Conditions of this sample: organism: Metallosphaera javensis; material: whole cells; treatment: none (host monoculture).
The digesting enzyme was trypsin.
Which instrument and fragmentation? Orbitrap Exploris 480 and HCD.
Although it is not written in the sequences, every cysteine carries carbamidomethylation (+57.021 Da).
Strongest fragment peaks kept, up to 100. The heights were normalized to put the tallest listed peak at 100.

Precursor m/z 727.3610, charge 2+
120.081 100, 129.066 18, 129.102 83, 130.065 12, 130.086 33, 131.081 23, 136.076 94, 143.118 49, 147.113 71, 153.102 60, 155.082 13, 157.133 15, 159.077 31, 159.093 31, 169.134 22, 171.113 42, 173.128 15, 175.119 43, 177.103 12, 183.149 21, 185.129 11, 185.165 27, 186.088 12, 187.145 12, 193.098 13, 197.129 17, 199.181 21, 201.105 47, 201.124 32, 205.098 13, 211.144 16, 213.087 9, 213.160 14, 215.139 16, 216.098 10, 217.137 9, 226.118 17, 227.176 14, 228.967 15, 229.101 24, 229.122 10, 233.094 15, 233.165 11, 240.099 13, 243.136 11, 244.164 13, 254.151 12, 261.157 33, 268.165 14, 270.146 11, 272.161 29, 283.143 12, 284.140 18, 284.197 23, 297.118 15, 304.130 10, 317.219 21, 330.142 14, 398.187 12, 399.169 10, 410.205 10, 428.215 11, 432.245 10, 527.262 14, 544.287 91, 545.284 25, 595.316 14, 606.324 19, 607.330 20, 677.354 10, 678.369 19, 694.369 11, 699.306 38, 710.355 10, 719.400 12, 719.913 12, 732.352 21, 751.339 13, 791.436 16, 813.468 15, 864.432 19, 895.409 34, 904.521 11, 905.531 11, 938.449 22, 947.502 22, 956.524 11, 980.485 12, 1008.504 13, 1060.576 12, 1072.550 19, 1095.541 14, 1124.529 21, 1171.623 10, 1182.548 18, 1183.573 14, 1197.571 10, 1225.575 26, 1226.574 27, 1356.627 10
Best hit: SALSSIYGMPWNK [secure, 99%]
PTMs: none
Error: +0.2 ppm
Intensity explained: 31%
Backbone bonds with an ion: 9 of 12
Precursor neutral mass: 1452.707 Da
Order not shown by the fragments: S1-A2, G8-M9, P10-W11
Annotated peaks:
y1+: 147.113
y2+: 261.157
y4+: 544.287
y6+: 732.352
y7+: 895.409
y8+: 1008.504
y9+: 1095.541
y10+: 1182.548
b2+: 159.077
b3+: 272.161
y1-H2O+: 129.102
y1-NH3+: 130.086
y4-NH3+: 527.262
b3-H2O+: 254.151
b5-H2O+: 428.215
a2+: 131.081
a3+: 244.164
imm. Y: 136.076
imm. W: 159.093